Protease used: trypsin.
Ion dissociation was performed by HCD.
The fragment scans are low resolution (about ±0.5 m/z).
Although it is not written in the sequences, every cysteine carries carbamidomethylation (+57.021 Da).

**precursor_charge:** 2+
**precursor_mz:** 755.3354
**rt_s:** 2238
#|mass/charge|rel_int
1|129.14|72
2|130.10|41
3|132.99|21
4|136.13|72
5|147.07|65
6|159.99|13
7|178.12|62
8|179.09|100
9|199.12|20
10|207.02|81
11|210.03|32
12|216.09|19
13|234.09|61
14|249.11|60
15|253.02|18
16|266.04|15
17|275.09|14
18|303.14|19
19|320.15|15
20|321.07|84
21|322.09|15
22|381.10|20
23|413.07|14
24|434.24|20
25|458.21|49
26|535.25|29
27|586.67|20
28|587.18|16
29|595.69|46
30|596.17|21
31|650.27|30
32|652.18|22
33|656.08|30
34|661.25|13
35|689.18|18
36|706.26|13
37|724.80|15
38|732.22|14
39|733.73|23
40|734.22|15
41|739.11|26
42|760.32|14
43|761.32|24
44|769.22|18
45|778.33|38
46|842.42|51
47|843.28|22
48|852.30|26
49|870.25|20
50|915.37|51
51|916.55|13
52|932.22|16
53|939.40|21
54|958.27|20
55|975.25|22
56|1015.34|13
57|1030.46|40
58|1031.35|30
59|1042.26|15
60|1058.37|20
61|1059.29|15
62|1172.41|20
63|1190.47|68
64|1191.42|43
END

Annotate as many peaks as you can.
129.14 is y_1-H2O, 136.13 is imm Y, 147.07 is y_1, 179.09 is a_1, 207.02 is b_1, 216.09 is y_2-H2O, 234.09 is y_2, 303.14 is y_3-H2O, 320.15 is b_2, 321.07 is y_3, 434.24 is y_4, 458.21 is y_8²⁺, 535.25 is y_5, 595.69 is y_10²⁺, 650.27 is y_6, 652.18 is y_11²⁺, 732.22 is b_5, 760.32 is y_7-H2O, 761.32 is y_7-NH3, 778.33 is y_7, 915.37 is y_8, 916.55 is y_8+i, 958.27 is b_7-NH3, 975.25 is b_7, 1030.46 is y_9, 1031.35 is y_9+i, 1058.37 is b_8-H2O, 1172.41 is b_9-NH3 or y_10-H2O, 1190.47 is y_10, 1191.42 is y_10+i

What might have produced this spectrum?
[+43.0058]-YICDHQDTLSSK, 90%

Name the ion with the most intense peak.
It is a_1 at m/z 179.09: the first residue (Y), charge 1+, minus CO.